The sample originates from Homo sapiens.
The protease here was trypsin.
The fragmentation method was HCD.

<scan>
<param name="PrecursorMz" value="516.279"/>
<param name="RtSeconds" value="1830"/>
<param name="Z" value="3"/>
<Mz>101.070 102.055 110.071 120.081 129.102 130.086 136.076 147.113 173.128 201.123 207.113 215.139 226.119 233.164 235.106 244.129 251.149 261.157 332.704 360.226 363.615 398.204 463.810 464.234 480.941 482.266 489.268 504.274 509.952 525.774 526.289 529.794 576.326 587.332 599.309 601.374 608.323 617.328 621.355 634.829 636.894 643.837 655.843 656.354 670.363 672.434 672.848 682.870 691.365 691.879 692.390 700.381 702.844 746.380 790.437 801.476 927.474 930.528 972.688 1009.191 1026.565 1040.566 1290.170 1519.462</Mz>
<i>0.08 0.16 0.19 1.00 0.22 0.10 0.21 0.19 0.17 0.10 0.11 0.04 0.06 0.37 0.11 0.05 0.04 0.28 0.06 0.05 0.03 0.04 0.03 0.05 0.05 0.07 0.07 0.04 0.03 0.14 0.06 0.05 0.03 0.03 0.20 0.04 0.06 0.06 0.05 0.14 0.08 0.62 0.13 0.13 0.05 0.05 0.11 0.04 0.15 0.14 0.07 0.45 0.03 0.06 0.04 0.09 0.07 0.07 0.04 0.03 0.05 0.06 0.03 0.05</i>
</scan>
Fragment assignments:
101.07  Imm-Q
102.06  Imm-E
120.08  Imm-F
129.10  y(1)-H2O
130.09  y(1)-NH3
147.11  y(1)
233.16  a(2)
244.13  y(2)-NH3
261.16  b(2)
360.23  y(3)
489.27  y(4)
529.79  b(9)++
599.31  y(5)-H2O
601.37  b(5)
608.32  y(10)++
617.33  y(5)
634.83  b(11)-H2O++
643.84  b(11)++
691.37  y(12)-H2O++
691.88  y(12)-NH3++
700.38  y(12)++
746.38  y(6)
801.48  b(7)
1040.57  b(9)-H2O
Putative peptide: FLARLAEEQEVNK [near certain, 99%]
PTMs: none | Monoisotopic mass: 1545.8151 Da | Intensity explained: 62% | Precursor neutral mass: 1545.815 Da